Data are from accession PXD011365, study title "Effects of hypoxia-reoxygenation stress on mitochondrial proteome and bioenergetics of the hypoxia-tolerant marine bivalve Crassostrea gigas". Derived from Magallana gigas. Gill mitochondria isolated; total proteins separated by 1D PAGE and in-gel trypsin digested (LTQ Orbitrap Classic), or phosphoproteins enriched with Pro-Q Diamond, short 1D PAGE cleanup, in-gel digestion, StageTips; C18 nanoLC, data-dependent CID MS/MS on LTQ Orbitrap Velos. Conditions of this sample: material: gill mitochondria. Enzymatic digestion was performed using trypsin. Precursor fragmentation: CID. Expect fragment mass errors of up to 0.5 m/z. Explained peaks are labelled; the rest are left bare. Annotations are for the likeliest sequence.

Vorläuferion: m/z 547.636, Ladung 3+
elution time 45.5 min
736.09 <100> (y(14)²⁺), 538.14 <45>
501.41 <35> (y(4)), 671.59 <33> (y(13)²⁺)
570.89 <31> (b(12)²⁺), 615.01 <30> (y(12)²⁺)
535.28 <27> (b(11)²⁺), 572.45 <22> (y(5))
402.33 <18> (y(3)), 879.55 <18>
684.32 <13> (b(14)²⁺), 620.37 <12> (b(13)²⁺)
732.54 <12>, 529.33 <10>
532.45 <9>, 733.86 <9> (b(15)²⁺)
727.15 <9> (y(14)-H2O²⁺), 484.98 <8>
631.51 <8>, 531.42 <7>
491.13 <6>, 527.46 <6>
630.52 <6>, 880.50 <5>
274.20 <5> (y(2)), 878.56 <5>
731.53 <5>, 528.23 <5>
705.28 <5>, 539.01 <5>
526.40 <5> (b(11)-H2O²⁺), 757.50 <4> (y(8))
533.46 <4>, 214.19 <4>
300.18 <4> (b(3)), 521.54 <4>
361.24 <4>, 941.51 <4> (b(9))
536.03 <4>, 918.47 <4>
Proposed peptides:
  AVELDDKLGGAAVQVR 99%
Modified residues: none; Elemental formula: C70H121N21O24; Theoretical neutral mass: 1639.8893 Da; Intensity explained: 66%; Backbone bonds with an ion: 10 of 15; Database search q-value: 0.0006; Protein match: Villin-1 (CGI_10025594, K1RGK4); Species: Magallana gigas; Precursor neutral mass: 1639.886 Da; Residues the ladder does not order: A1-V2, D5-L8, G10-A11